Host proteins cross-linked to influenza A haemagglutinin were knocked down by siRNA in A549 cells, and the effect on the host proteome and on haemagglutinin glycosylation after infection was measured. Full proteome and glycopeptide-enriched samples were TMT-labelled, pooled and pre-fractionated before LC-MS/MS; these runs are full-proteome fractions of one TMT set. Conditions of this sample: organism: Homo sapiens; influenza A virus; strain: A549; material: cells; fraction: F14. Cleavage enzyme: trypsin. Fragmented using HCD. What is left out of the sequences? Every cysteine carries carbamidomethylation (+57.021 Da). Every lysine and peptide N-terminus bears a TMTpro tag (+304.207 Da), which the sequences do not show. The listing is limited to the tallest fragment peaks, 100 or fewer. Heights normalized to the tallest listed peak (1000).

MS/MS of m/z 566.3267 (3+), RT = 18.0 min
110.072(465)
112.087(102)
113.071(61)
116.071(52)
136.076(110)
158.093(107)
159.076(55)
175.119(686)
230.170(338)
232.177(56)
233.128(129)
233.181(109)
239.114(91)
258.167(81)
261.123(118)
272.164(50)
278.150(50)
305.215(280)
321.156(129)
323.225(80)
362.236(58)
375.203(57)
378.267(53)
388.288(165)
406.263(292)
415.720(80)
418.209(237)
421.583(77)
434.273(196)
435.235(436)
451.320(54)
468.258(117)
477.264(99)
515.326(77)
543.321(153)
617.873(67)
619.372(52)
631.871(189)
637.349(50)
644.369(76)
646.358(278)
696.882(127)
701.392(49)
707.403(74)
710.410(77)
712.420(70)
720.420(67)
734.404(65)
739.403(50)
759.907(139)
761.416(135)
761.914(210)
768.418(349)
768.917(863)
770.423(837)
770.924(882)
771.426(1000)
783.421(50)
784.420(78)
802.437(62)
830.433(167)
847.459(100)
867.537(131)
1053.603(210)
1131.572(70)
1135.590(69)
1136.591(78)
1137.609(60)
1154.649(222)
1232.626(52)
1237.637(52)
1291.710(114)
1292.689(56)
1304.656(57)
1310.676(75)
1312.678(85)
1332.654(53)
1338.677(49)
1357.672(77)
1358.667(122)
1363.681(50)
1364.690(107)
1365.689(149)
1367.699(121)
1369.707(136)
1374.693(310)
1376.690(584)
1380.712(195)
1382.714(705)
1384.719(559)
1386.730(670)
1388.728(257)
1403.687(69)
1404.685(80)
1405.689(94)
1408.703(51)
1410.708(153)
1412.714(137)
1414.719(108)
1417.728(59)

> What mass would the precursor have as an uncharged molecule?
It comes to 1695.958 Da, via (m/z − 1.00728) × 3.

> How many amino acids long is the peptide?
Length: 9 residues.

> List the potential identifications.
THTGEKPYR
Confidence: 0.99

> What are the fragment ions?
mz,ion
110.072,immonium H
112.087,immonium R-NH3
136.076,immonium Y
158.093,y1-NH3
175.119,y1
272.164,b2^2+
305.215,cleaved tag
321.156,y2-NH3
378.267,a1
406.263,b1
415.720,b5^2+
418.209,y3-NH3
434.273,y4^2+
435.235,y3
515.326,a2
543.321,b2
619.372,internal-GEK
631.871,b6^2+
637.349,y8-H2O^2+
644.369,b3
646.358,y8^2+
701.392,b4
720.420,internal-TGEK
802.437,a5
830.433,b5
867.537,y4
1053.603,y6
1154.649,y7
1291.710,y8

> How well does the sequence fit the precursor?
Calculation gives m/z 566.3257, hence an error of +1.7 ppm.